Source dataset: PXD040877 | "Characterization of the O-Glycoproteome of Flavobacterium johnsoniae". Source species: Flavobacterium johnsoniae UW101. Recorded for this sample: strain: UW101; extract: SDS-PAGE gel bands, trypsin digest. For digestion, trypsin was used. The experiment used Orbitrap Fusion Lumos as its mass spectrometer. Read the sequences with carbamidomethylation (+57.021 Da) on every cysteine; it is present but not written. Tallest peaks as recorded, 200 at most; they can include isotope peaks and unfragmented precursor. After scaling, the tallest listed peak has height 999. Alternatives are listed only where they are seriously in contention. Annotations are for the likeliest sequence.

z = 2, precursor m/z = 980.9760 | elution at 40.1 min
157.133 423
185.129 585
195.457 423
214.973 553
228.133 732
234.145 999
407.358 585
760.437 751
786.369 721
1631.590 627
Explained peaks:
- 157.133: a2
- 185.129: b2
- 228.133: int. LN
- 234.145: y2
- 760.437: y6
Candidate: ALNNYTFDFDHIYLSK
Confidence in the match: 60%
Observed mass: 1959.937 Da